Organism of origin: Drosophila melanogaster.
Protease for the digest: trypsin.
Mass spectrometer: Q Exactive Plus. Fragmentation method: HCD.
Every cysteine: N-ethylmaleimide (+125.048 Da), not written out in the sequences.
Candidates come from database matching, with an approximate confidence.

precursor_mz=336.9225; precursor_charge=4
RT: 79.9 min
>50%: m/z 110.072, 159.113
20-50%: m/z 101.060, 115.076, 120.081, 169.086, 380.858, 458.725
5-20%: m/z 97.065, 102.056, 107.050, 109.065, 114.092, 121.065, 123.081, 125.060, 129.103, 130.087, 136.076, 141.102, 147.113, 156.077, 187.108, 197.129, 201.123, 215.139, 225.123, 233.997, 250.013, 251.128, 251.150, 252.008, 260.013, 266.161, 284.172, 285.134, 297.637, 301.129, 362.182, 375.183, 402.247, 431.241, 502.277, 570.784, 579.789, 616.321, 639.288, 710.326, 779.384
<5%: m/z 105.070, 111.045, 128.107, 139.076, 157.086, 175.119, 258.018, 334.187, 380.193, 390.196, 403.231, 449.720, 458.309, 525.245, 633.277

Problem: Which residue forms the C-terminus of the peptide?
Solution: That is lysine (K).

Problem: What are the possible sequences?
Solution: SVELHYNAFHK 99%

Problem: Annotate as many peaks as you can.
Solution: 159.113 (a2) | 110.072 (H immonium) | 120.081 (F immonium) | 458.725 (y7^2) | 136.076 (Y immonium) | 362.182 (int. ELH-H2O) | 147.113 (y1) | 284.172 (y2) | 431.241 (y3) | 129.103 (y1-H2O) | 187.108 (b2) | 285.134 (int. FH) | 251.150 (int. LH) | 266.161 (y2-H2O) | 130.087 (y1-NH3) | 779.384 (y6) | 570.784 (y9-H2O^2) | 502.277 (y4) | 102.056 (E immonium) | 616.321 (y5) | 579.789 (y9^2) | 301.129 (int. HY) | 380.193 (int. ELH) | 390.196 (y6^2)

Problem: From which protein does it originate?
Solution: HECT and RLD domain containing E3 ubiquitin ligase 4, isoform C (Herc4, E8NHA2), residues 914 to 924.